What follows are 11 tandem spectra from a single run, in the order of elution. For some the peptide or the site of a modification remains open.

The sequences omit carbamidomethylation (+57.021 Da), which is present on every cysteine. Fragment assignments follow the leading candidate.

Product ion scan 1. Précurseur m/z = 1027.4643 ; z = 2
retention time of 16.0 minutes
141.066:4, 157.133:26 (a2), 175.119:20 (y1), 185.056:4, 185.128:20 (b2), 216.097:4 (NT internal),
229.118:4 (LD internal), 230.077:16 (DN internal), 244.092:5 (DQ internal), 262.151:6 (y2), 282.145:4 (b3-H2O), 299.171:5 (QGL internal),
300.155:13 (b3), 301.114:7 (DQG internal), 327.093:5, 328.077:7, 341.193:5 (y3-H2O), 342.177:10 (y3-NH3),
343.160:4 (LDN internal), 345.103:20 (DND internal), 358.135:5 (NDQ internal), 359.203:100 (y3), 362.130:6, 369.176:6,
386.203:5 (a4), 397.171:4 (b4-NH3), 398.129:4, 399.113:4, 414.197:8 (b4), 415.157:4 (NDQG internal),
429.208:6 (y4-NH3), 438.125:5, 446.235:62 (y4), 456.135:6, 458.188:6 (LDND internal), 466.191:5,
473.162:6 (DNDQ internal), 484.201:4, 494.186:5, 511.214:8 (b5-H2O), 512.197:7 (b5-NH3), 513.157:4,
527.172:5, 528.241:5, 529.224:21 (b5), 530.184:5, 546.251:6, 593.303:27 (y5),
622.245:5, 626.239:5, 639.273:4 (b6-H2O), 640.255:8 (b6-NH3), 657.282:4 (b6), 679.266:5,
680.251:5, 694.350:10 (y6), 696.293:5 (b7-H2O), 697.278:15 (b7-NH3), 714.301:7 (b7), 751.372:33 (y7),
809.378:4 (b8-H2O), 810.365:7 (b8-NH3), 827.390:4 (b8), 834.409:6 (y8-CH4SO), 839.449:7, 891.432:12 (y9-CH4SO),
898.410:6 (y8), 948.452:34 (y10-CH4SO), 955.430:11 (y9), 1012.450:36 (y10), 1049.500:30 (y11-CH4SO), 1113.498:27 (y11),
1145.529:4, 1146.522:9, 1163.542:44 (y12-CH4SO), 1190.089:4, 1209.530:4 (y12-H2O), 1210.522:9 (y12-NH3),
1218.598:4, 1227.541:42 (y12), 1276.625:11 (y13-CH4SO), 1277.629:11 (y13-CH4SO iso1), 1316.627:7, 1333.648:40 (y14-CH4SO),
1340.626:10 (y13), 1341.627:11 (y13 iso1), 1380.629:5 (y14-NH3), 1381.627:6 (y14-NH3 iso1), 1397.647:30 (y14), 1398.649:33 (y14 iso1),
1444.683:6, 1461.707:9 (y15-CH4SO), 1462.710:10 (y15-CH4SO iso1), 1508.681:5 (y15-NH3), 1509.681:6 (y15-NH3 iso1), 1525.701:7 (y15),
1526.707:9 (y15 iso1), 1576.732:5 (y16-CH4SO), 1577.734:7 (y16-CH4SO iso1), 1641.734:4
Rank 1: ALDNDQGLNTGGM[Oxidation]GTFSPSR, very high, 99%
Chemical formula: C83H132N26O33S
Intensity explained: 87%
Backbone bonds with an ion: 18 of 19
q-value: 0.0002
Source protein: Phosphoribosylamine--glycine ligase (purD, A3DEU8)
Position in protein: 216-235

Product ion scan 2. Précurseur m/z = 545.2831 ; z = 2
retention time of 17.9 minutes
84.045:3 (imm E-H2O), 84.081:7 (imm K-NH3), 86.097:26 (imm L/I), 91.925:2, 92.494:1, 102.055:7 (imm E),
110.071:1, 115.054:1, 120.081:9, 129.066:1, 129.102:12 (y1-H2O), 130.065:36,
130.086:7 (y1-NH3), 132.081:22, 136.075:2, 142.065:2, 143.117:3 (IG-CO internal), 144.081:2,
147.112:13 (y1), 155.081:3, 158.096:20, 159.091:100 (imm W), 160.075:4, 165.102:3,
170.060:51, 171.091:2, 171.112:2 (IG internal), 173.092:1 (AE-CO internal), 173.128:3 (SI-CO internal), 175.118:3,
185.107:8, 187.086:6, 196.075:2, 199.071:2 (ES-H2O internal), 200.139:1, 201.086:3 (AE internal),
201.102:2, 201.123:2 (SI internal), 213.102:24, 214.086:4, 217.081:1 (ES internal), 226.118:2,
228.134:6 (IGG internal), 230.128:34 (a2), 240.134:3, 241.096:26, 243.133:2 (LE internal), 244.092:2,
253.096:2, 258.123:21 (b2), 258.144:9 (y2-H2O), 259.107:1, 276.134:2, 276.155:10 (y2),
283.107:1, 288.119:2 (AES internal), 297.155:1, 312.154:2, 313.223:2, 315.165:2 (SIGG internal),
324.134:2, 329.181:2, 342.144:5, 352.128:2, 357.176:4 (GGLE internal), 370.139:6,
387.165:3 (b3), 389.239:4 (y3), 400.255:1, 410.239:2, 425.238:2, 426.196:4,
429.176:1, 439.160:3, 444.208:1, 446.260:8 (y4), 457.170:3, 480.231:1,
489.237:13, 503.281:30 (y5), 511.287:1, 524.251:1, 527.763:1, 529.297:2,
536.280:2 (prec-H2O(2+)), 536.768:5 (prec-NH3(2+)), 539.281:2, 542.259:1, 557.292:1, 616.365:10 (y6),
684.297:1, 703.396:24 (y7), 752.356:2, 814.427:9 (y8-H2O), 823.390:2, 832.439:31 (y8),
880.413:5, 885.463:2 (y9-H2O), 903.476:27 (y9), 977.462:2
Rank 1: WAESIGGLEK, very high, 99%
Chemical formula: C49H76N12O16
Intensity explained: 57%
Backbone bonds with an ion: 9 of 9
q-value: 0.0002
Source protein: phosphoserine transaminase (Cthe_0295, A3DC54)
Position in protein: 259-268

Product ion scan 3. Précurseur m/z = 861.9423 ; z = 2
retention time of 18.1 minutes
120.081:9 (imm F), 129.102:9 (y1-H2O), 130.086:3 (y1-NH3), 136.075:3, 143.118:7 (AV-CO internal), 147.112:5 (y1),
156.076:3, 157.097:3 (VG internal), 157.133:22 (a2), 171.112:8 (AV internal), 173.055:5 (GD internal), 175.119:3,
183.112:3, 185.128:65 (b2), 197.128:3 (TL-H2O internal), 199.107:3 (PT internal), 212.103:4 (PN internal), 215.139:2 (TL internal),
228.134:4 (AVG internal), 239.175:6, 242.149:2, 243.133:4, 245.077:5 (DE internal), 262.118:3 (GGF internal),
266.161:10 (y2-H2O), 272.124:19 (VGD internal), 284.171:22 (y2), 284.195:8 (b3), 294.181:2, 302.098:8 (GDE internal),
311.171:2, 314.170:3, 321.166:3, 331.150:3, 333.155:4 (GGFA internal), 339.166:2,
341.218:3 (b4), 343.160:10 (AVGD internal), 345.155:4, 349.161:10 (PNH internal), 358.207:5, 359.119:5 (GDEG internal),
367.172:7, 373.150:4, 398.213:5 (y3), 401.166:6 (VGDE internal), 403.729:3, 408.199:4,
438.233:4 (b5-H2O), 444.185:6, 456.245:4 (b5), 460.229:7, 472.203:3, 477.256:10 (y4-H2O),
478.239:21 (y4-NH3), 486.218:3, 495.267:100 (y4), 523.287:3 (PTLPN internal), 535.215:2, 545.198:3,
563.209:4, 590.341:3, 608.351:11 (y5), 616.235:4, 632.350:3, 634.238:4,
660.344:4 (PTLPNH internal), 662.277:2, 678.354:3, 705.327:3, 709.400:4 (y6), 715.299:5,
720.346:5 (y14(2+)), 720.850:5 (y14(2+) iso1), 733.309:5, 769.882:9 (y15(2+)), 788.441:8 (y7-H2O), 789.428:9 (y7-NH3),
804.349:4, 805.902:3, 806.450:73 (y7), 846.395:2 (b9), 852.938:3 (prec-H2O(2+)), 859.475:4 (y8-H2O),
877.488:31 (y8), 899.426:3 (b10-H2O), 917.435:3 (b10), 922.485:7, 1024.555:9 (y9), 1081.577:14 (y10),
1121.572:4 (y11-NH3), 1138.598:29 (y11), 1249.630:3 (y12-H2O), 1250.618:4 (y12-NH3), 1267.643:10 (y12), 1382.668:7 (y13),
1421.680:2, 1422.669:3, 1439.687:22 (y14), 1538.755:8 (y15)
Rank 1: IAVGDEGGFAPTLPNHK, very high, 99%
Chemical formula: C77H119N21O24
Intensity explained: 83%
Backbone bonds with an ion: 15 of 16
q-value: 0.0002
Source protein: Enolase (eno, B5Y9E0)
Position in protein: 204-220

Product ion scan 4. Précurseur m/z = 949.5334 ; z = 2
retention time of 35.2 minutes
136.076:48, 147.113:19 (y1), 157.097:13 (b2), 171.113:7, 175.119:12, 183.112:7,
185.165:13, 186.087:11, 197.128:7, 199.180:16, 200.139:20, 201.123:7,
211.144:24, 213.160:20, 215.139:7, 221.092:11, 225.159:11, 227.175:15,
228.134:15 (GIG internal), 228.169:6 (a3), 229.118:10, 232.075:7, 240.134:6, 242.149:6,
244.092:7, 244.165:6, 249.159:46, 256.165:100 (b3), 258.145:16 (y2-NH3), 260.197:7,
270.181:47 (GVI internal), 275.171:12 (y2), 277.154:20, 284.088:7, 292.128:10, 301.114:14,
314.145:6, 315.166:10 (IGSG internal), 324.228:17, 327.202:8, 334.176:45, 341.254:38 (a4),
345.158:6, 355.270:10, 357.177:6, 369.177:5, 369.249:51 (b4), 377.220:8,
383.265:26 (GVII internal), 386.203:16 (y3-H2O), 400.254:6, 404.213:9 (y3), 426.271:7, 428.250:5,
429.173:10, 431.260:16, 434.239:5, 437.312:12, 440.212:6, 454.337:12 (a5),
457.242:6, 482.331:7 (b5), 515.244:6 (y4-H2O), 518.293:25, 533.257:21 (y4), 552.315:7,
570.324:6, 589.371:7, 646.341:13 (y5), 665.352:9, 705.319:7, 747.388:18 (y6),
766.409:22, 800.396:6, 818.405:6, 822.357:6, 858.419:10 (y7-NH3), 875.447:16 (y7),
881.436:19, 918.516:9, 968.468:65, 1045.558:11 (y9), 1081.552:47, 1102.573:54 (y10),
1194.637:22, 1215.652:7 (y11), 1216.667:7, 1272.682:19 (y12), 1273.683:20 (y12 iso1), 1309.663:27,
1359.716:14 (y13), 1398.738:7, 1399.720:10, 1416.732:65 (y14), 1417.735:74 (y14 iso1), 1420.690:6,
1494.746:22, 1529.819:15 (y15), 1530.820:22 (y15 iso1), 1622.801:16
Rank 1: VGVIIGSGIGGIQTLEEQK, very high, 99%
Chemical formula: C83H144N22O28
Intensity explained: 46%
Backbone bonds with an ion: 16 of 18
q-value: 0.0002
Source protein: 3-oxoacyl-[acyl-carrier-protein] synthase 2 (fabF, L7VRH8)
Position in protein: 100-118
Another precursor seems to contribute: LYGAGQDLLSDTFSGNIK/2 at m/z 949.98, with y2 260.197, b2 277.154, b3 334.176, y4 431.260, y5 518.293, b7 705.319, y7 766.409, b8 818.405, y8 881.436, y9 968.468, y10 1081.552, y11 1194.637, y12 1309.663, y14 1494.746, y16 1622.801

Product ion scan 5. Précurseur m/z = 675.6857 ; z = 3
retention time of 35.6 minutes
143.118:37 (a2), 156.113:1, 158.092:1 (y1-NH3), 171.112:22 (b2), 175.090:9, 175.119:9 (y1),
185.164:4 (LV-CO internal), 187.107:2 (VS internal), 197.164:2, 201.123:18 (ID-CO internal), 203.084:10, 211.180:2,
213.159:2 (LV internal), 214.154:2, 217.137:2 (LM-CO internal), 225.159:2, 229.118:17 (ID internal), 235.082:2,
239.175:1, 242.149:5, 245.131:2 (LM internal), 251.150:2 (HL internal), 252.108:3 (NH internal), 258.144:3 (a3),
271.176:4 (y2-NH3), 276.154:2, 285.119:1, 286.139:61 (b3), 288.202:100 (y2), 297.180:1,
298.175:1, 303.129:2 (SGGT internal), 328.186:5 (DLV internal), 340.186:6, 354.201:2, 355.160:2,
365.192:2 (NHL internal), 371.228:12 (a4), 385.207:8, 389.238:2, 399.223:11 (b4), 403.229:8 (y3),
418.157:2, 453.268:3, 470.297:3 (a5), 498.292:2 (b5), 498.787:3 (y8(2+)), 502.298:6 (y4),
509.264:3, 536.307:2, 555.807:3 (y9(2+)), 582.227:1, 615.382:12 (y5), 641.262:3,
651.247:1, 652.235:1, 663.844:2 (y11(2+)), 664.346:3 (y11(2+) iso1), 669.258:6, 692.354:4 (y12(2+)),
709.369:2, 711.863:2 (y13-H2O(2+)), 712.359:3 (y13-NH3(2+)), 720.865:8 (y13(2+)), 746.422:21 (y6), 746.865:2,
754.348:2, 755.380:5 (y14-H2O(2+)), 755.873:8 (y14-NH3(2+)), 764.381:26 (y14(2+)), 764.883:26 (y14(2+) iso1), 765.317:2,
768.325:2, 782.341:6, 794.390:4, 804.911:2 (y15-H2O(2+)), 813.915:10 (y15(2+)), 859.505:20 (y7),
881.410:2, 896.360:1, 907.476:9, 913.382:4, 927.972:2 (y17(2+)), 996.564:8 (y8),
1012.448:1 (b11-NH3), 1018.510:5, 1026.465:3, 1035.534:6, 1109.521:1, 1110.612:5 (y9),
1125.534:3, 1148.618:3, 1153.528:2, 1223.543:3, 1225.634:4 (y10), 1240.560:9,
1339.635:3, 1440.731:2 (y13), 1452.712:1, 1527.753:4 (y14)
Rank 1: GIDLVSGGTDNHLMLVDLR, very high, 99%
Chemical formula: C86H145N25O29S
Intensity explained: 76%
Backbone bonds with an ion: 17 of 18
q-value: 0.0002
Source protein: Serine hydroxymethyltransferase (glyA, A3DEB1)
Position in protein: 303-321

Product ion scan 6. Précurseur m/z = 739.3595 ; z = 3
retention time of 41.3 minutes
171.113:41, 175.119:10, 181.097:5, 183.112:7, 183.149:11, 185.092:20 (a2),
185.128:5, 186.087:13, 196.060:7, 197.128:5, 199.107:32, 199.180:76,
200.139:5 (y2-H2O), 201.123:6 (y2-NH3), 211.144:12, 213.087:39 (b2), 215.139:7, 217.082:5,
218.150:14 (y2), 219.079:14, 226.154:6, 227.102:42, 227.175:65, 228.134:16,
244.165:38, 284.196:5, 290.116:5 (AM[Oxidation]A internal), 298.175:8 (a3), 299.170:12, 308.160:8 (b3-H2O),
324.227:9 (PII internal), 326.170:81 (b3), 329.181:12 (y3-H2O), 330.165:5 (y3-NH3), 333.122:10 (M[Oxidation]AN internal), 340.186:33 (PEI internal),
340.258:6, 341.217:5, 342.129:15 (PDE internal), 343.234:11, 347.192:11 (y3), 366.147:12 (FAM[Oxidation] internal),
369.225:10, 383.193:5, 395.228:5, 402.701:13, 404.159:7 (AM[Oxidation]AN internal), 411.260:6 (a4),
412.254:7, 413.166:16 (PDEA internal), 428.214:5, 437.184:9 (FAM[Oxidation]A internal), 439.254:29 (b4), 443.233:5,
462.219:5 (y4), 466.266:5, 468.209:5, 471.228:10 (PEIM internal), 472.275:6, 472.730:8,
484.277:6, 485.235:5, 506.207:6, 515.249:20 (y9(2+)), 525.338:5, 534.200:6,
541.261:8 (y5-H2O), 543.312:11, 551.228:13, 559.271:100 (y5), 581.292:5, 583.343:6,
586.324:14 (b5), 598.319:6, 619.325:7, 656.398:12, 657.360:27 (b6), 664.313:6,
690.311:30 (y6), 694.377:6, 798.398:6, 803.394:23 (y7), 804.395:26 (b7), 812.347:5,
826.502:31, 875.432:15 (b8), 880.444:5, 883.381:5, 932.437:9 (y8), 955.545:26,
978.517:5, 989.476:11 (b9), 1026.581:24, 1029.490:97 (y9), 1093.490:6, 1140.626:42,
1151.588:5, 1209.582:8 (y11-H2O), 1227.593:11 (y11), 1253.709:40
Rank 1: DPIIFAM[Oxidation]ANPTPEIMPDEAK, very high, 99%
Chemical formula: C98H154N22O32S2
Intensity explained: 48%
Backbone bonds with an ion: 16 of 19
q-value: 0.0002
Source protein: Malic protein NAD-binding protein (Cthe_0344, A3DCA3)
Position in protein: 277-296

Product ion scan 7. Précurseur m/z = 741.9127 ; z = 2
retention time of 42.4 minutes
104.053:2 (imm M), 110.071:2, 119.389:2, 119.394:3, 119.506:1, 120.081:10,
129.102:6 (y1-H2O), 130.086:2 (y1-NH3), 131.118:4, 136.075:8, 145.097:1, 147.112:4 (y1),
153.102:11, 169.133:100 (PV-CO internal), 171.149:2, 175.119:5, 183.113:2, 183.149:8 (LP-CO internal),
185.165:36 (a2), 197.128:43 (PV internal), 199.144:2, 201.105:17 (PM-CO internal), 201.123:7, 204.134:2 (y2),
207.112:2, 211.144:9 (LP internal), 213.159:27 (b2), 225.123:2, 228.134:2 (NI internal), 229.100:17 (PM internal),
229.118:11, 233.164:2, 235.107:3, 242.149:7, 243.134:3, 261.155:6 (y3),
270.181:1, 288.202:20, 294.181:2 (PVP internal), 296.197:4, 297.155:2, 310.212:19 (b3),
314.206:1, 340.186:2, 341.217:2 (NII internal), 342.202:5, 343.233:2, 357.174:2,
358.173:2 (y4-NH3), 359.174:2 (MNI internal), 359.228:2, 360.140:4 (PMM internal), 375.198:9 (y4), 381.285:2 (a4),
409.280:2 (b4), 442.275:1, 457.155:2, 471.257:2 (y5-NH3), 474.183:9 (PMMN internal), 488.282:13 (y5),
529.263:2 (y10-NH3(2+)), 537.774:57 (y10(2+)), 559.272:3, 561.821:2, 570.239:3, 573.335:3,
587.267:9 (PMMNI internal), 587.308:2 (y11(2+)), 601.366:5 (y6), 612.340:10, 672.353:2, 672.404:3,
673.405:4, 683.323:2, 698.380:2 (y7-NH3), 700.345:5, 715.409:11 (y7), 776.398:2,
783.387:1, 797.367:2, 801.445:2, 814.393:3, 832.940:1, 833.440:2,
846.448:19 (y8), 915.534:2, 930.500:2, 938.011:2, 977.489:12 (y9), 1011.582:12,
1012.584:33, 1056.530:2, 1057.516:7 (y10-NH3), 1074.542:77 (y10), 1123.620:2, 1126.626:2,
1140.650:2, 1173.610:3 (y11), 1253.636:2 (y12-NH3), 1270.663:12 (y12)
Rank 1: VLPVPMMNIINGGK, moderate, 80%; else VLPVPMMNILNGGK, very low, 20%
I/L variants: identical fragment masses.

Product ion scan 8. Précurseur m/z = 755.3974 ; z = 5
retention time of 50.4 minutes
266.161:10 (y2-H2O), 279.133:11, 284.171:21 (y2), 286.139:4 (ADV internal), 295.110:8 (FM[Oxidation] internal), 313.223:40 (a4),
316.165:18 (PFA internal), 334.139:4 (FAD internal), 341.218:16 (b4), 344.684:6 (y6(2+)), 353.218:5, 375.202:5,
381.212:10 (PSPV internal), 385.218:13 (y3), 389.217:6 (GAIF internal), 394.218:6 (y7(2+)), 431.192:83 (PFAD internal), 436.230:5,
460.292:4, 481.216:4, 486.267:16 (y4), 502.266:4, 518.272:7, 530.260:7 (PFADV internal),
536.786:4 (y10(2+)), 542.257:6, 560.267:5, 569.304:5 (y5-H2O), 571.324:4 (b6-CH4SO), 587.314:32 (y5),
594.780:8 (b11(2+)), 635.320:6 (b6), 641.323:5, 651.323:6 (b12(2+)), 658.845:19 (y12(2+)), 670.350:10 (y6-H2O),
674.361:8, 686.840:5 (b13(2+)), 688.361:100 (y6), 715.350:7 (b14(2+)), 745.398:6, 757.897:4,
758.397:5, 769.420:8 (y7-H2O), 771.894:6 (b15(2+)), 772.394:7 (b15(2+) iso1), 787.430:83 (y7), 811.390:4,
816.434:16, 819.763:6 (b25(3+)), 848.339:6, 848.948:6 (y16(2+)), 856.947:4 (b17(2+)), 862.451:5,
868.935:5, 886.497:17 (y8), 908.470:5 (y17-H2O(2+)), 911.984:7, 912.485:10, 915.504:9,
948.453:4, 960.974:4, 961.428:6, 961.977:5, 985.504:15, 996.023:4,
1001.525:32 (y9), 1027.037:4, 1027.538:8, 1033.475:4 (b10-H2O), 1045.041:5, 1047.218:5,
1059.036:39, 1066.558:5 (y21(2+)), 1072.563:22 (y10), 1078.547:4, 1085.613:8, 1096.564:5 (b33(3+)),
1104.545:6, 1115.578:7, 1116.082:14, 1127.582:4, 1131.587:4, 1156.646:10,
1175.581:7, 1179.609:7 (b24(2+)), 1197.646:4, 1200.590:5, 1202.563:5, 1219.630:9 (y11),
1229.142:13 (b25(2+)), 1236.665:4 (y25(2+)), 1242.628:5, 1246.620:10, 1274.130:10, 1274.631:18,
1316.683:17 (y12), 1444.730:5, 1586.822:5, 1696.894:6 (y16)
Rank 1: VGAIFM[Oxidation]VDMAHIAGLVAAGVHPSPVPFADVVTTTTHK, high, 90%; else VGAIFMVDM[Oxidation]AHIAGLVAAGVHPSPVPFADVVTTTTHK, very low, 5%
Too few site-determining ions to place the modification firmly.
Chemical formula: C171H270N44O48S2
Intensity explained: 66%
Backbone bonds with an ion: 22 of 36
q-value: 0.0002
Source protein: Serine hydroxymethyltransferase (glyA, B5Y8G6)
Position in protein: 192-228

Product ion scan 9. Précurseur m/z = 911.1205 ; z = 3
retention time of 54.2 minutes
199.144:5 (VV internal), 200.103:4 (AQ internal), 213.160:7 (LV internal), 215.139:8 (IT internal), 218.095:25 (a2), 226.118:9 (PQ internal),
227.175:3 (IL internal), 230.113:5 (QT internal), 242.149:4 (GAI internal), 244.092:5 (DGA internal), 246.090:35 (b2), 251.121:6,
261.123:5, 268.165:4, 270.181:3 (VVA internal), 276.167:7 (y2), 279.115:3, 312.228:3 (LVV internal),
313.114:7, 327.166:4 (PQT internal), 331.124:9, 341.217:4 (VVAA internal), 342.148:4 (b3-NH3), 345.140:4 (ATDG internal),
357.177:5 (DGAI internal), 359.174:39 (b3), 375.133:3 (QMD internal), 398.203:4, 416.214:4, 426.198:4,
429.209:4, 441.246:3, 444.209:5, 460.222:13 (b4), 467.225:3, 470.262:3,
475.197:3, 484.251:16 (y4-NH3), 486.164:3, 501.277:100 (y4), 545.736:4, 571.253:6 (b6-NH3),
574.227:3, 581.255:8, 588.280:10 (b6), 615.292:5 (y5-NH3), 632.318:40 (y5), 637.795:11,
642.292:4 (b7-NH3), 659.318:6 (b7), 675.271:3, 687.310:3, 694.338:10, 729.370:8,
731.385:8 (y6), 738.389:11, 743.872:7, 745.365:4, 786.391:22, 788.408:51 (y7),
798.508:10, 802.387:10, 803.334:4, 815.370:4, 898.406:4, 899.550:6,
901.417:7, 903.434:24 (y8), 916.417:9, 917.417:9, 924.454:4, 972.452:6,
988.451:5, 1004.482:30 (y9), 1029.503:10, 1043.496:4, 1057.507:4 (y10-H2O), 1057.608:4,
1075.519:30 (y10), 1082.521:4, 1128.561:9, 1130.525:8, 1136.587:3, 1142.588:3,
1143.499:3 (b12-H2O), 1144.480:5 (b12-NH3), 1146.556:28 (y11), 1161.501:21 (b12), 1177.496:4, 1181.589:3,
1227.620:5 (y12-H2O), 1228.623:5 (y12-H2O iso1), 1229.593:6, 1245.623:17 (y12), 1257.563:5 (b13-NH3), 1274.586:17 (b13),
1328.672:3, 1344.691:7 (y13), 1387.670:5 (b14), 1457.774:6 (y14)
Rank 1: NMITGAAQMDGAILVVAATDGVMPQTR, very high, 99%
Chemical formula: C114H195N33O38S3
Intensity explained: 68%
Backbone bonds with an ion: 18 of 26
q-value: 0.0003
Source protein: Elongation factor Tu (tuf, B5Y989)
Position in protein: 91-117

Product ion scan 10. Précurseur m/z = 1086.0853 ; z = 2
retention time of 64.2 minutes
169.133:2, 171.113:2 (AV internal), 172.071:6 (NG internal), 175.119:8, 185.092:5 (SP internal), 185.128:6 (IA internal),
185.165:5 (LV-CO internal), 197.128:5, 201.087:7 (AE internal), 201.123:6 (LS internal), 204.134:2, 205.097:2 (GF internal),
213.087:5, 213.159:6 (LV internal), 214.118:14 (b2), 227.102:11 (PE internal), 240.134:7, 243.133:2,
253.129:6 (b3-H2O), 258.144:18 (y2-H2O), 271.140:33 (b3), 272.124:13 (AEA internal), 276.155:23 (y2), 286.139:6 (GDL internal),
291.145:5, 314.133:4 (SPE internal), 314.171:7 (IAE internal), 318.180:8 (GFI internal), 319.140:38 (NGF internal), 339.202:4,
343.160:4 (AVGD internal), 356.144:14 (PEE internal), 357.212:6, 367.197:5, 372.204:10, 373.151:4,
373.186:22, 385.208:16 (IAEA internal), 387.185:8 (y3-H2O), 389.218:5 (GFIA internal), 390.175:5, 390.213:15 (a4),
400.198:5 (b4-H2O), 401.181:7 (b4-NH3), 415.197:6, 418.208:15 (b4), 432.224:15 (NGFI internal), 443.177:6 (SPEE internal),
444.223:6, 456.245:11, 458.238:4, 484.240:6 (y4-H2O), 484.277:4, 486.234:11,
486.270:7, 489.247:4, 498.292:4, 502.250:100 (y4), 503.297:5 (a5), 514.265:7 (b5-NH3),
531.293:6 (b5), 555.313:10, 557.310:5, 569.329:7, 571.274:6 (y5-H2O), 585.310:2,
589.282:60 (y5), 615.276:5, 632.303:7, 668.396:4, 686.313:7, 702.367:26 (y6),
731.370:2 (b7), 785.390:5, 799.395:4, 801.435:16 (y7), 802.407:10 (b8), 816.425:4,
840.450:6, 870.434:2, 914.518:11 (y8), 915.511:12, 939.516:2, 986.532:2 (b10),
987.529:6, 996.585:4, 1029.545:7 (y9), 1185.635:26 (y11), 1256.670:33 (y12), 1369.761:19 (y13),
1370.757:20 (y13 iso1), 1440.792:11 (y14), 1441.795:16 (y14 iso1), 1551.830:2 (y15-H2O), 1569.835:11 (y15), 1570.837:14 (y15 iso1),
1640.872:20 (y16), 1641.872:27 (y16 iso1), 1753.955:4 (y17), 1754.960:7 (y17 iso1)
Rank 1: VNGFIAEALAVGDLVLSPEEK, very high, 98%
Chemical formula: C98H159N23O32
Intensity explained: 77%
Backbone bonds with an ion: 16 of 20
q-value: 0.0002
Source protein: Cell division protein FtsA (ftsA, A3DCK3)
Position in protein: 179-199

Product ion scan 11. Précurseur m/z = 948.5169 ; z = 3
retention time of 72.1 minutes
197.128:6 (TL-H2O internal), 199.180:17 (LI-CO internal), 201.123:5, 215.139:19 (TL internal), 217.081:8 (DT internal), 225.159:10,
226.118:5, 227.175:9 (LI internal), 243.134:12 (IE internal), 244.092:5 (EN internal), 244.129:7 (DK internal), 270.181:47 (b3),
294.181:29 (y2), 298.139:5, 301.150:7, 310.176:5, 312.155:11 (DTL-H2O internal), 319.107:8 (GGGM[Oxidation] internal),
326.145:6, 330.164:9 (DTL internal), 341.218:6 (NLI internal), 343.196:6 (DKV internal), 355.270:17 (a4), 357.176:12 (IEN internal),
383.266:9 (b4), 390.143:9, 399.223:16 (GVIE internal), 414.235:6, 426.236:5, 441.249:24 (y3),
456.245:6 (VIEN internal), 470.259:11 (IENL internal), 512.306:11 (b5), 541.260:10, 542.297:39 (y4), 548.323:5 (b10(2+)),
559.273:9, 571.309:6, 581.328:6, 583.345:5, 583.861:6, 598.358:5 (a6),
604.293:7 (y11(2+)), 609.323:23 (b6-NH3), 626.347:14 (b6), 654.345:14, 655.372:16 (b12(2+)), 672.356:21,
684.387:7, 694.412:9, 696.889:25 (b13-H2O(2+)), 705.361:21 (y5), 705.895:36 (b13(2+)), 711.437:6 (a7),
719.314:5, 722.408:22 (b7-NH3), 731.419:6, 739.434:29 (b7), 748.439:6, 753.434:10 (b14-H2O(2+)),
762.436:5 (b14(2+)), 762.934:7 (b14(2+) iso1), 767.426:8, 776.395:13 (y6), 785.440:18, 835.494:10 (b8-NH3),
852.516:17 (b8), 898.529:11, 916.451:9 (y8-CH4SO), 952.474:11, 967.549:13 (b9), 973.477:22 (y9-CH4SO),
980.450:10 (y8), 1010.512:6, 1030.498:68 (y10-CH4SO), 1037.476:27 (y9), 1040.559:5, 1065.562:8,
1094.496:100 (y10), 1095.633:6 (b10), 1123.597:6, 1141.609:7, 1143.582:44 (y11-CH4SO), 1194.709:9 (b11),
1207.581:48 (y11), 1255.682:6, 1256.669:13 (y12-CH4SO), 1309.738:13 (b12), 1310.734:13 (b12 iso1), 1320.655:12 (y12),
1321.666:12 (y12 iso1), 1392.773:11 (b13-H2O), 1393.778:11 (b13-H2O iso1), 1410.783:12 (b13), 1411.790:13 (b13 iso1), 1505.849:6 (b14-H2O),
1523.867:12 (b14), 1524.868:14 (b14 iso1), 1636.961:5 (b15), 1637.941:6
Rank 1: IGVIENLIDKVDTLIIGGGM[Oxidation]AYTFFK, very high, 99%
Chemical formula: C132H211N29O38S
Intensity explained: 81%
Backbone bonds with an ion: 21 of 25
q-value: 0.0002
Source protein: Phosphoglycerate kinase (pgk, A3DBQ0)
Position in protein: 206-231

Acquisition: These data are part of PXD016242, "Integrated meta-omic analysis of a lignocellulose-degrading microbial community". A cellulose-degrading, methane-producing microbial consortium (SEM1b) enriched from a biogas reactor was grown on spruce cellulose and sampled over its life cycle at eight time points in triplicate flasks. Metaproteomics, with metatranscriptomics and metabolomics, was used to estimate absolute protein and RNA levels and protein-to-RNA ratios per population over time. The sample: organism: SEM1b microbial consortium (Ruminiclostridium thermocellum, Coprothermobacter proteolyticus, Methanothermobacter thermautotrophicus and others); material: cells from culture; medium: spruce cellulose medium; time: 18 h. Protease: trypsin. Instrument used: Q Exactive. Fragmentation used: HCD.